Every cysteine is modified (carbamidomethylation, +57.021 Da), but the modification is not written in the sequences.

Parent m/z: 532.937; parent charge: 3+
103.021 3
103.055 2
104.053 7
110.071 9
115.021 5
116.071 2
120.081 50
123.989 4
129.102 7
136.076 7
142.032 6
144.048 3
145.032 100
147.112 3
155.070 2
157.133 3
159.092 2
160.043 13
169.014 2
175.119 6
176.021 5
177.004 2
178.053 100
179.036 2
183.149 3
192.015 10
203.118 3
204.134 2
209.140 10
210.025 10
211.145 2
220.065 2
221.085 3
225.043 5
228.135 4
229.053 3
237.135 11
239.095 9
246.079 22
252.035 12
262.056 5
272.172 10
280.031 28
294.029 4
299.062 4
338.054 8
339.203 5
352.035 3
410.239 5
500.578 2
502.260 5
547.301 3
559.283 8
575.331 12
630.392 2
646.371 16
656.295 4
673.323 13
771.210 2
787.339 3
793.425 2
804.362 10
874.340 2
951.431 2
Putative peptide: HVPLGAAFMNGPNSGK
Estimated confidence: confident, 99%
PTMs: none
Calculated mass: 1595.7878 Da
Cleavages seen: 9 of 15
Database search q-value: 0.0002
Peak assignments: immonium M 104.053 | immonium H 110.071 | immonium F 120.081 | y1-H2O 129.102 | y1 147.112 | y2 204.134 | a2 209.140 | b2 237.135 | internal-PLGA 339.203 | internal-PLGAA 410.239 | y5 502.260 | y6 559.283 | b6 575.331 | b7 646.371 | y7-NH3 656.295 | y7 673.323 | y8-NH3 787.339 | b8 793.425 | y8 804.362 | y9 951.431

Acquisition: Cleaved with trypsin. Run on Orbitrap Fusion. Where isotope peaks gave a fragment's charge, it was converted to its singly charged m/z.